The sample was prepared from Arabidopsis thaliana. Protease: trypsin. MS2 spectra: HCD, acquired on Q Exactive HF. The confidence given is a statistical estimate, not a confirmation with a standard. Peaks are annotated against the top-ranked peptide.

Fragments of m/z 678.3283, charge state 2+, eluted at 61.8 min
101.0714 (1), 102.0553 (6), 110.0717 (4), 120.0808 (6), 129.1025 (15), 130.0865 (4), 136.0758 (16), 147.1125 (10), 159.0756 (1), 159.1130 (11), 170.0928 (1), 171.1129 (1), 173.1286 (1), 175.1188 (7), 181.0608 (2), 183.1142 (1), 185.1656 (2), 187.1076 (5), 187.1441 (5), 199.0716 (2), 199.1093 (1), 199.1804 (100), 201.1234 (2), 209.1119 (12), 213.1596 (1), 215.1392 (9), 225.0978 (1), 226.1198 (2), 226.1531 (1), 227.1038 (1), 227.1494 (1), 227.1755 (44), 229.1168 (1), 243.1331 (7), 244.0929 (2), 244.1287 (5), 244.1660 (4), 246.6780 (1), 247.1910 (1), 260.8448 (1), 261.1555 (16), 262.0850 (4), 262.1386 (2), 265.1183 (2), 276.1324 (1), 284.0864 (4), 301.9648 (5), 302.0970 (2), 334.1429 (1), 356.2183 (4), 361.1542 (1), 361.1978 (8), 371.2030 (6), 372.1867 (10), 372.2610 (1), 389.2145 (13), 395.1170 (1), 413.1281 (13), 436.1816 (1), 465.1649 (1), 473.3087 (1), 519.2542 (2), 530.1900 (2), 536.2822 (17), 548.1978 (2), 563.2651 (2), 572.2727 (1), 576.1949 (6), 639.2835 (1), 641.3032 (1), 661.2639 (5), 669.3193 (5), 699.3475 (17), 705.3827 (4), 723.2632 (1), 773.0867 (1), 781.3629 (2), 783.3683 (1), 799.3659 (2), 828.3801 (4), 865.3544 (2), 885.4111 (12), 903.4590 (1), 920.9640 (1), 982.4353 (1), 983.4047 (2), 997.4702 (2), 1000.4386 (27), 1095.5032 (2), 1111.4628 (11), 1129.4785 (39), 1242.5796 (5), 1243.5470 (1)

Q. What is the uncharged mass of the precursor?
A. The expression (m/z − 1.00728) × 2 evaluates to 1354.642 Da.

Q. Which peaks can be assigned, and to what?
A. 147.1125 y1, 261.1555 y2, 389.2145 y3, 536.2822 y4, 699.3475 y5, 885.4111 y7, 1000.4386 y8, 1129.4785 y9, 227.1755 b2, 356.2183 b3, 1095.5032 b9, 129.1025 y1-H2O, 130.0865 y1-NH3, 244.1287 y2-NH3, 371.2030 y3-H2O, 372.1867 y3-NH3, 519.2542 y4-NH3, 982.4353 y8-H2O, 983.4047 y8-NH3, 1111.4628 y9-H2O, 199.1804 a2, 669.3193 precursor-H2O^2, 215.1392 int(LE-CO), 243.1331 int(LE), 276.1324 int(FQ), 284.0864 int(EN[Deamidated]G-H2O), 302.0970 int(EN[Deamidated]G), 465.1649 int(N[Deamidated]GEY), 101.0714 immonium Q, 102.0553 immonium E, 120.0808 immonium F, 136.0758 immonium Y

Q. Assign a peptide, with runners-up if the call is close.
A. LLEN[Deamidated]GEYFQNK
Probability: 99%

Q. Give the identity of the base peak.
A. m/z 199.1804 corresponds to a2, i.e. the first 2 residues (LL), charge 1+, minus CO.

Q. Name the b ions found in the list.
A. b2, b3 and b9.

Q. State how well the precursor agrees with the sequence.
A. From the calculated m/z, 678.3275, an error of +1.1 ppm follows.